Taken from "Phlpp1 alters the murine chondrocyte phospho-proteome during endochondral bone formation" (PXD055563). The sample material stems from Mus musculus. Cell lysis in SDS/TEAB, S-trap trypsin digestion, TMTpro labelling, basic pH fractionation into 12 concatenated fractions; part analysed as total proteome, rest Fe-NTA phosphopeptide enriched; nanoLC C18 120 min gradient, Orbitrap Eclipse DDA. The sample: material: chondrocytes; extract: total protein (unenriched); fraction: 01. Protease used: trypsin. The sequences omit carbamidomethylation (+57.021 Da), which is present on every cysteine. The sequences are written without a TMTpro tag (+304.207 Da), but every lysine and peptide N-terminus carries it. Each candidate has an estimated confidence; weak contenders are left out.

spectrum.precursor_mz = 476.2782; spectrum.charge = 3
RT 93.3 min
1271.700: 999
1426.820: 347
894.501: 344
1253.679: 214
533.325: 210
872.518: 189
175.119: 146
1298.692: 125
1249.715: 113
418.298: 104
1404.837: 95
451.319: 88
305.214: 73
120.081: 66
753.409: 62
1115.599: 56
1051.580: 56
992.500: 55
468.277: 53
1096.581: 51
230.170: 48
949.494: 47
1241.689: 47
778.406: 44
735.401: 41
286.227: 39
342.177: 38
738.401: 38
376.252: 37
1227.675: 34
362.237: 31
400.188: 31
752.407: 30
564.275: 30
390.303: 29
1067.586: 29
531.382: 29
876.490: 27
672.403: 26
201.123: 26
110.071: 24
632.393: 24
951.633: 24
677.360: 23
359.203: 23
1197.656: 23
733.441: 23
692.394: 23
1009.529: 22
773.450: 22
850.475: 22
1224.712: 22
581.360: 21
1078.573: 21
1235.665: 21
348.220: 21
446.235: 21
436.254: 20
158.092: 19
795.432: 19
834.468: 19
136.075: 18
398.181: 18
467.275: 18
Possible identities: unidentified
Measured neutral mass: 1425.813 Da